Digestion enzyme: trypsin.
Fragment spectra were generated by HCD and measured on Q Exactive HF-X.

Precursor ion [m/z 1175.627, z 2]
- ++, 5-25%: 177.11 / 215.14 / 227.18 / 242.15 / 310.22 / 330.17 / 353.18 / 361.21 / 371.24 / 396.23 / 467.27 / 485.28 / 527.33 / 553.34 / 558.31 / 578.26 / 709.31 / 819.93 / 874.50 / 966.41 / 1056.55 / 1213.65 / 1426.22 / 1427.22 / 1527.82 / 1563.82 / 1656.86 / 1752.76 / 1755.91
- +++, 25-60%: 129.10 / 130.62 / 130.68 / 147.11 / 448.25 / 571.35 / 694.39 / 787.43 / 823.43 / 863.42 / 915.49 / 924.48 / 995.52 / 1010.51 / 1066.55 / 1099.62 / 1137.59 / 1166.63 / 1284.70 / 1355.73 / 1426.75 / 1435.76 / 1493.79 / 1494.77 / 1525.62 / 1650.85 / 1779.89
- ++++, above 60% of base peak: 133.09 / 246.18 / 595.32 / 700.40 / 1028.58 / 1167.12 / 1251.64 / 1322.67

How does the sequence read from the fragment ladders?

The precursor at m/z 1175.627 with charge 2+ has a neutral mass of 2349.239 Da.

For the y series, read from the C-terminus and start from water plus a proton (19.018):
y1 147.11: +128.09 = K
y2 246.18: +99.07 = V
y3 361.21: +115.03 = D
y4 448.25: +87.04 = S
y5 595.32: +147.07 = F
y6 694.39: +99.07 = V
y7 823.43: +129.04 = E
y8 924.48: +101.05 = T
y9 995.52: +71.04 = A
y10 1066.55: +71.03 = A
y11 1137.59: +71.04 = A
y12 1251.64: +114.05 = N
y13 1322.67: +71.03 = A
y14 1435.76: +113.09 = L/I
y15 1563.82: +128.06 = Q
y16 1650.85: +87.03 = S
y17 1779.89: +129.04 = E
Subtract the last y ion from the whole peptide (MH+): 570.36 = residues left unassigned

Beginning at a proton (1.007), read the b ions from the N-terminus:
b(n) 571.35: +570.34 = residues left unassigned
b(n) 700.40: +129.05 = E
b(n) 787.43: +87.03 = S
b(n) 915.49: +128.06 = Q
b(n) 1028.58: +113.09 = L/I
b(n) 1099.62: +71.04 = A
b(n) 1213.65: +114.03 = N
b(n) 1284.70: +71.05 = A
b(n) 1355.73: +71.03 = A
b(n) 1527.82: +172.09 = a gap consistent with A + T
b(n) 1656.86: +129.04 = E

These singly charged ions give only part of the sequence: {570.34}ESQLANAAATEVFSDVK. Mass does not tell L from I, so L stands for either.

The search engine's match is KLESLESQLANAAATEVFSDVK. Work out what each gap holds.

570.34: KLESL, 570.338 by calculation
Its calculated mass is 2349.206 Da, and the precursor gives 2349.239.

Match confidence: confident, 99%
Peak assignments: 129.10 [y(1)-18]; 147.11 [y(1)]; 242.15 [int QL]; 246.18 [y(2)]; 330.17 [int LES]; 361.21 [y(3)]; 448.25 [y(4)]; 553.34 [b(5)-18]; 571.35 [b(5)]; 595.32 [y(5)]; 694.39 [y(6)]; 700.40 [b(6)]; 787.43 [b(7)]; 819.93 [b(16)-18^2]; 823.43 [y(7)]; 915.49 [b(8)]; 924.48 [y(8)]; 995.52 [y(9)]; 1028.58 [b(9)]; 1066.55 [y(10)]; 1099.62 [b(10)]; 1137.59 [y(11)]; 1167.12 [precursor-17^2]; 1213.65 [b(11)]; 1251.64 [y(12)]; 1284.70 [b(12)]; 1322.67 [y(13)]; 1355.73 [b(13)]; 1435.76 [y(14)]; 1527.82 [b(15)]; 1563.82 [y(15)]; 1650.85 [y(16)]; 1656.86 [b(16)]; 1779.89 [y(17)]
Probable second peptide in the scan: ITIQAAGGLSDDEIEQMMNDAK (2+), giving 215.14 [b(2)]; 527.33 [b(5)]; 578.26 [y(5)]; 709.31 [y(6)]; 966.41 [y(8)]; 1752.76 [y(16)]